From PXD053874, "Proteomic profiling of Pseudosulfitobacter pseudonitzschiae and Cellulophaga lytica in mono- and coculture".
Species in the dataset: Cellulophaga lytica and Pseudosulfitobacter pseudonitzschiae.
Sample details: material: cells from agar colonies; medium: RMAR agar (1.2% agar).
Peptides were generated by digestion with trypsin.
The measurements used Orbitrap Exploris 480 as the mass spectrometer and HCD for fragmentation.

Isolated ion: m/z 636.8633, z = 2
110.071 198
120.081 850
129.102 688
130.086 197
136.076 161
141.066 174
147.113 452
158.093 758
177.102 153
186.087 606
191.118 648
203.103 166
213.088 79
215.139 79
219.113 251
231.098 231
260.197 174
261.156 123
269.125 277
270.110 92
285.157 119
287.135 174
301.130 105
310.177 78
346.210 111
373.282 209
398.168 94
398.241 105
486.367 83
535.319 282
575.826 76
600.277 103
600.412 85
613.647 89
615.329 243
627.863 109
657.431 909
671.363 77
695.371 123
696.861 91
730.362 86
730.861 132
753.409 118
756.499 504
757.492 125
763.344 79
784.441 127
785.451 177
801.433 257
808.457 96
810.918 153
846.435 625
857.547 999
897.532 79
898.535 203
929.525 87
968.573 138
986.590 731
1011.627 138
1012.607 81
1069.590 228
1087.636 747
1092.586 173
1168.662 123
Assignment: NATETVGNILIK
How sure: high
Mods: none
Monoisotopic mass: 1271.7085 Da
Explained intensity: 57%
Bonds covered: 10 of 11
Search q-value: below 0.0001
Organism: Cellulophaga lytica
Peak annotations: y1-H2O+ 129.102 | y1-NH3+ 130.086 | y1+ 147.113 | a2+ 158.093 | b2+ 186.087 | internal TE-CO 203.103 | internal TE-H2O 213.088 | internal TE 231.098 | y2+ 260.197 | b3-H2O+ 269.125 | b3-NH3+ 270.110 | internal GNI 285.157 | b3+ 287.135 | y3+ 373.282 | b4-H2O+ 398.168 | internal GNIL 398.241 | y4+ 486.367 | y10-H2O++ 535.319 | y5+ 600.412 | precursor-H2O++ 627.863 | y6+ 657.431 | y7+ 756.499 | y8+ 857.547 | y9-H2O+ 968.573 | y9+ 986.590 | y10+ 1087.636
Another precursor seems to contribute: AFADLYHYKPNMLAQK/3 at m/z 637.33, with b2+ 219.113 | y3+ 346.210 | y7+ 801.433 | y8+ 929.525 | y9+ 1092.586